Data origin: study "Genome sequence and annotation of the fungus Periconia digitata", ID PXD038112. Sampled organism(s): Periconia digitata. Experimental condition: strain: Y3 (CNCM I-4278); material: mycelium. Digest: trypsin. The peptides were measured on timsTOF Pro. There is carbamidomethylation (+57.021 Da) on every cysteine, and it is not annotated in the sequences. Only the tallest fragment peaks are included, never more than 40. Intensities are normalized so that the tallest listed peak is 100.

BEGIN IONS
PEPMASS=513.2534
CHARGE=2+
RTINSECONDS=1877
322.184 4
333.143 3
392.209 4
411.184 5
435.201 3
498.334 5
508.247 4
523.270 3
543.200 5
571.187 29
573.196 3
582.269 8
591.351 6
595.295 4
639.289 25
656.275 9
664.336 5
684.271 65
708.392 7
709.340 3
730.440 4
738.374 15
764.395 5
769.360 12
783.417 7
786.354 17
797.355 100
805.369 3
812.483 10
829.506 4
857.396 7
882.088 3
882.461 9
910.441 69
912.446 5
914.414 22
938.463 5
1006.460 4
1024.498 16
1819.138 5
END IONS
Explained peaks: 571.187 (b5+) | 684.271 (b6+ +L) | 797.355 (b7+ +L) | 910.441 (b8+ +I) | 543.200 (a5+)
Top hit: DSCAHLLIP
Probability correct: 85%
Molecular formula: C44H72N12O14S
Mass error: -8.7 ppm
Intensity explained: 51%
Source protein: NADH dehydrogenase [ubiquinone] 1 beta subcomplex subunit 7 (PDIGIT_LOCUS5394, A0A9W4UCS5)
Residues: 12-20
Protein's organism: Periconia digitata
Specificity: one end was not made by the enzyme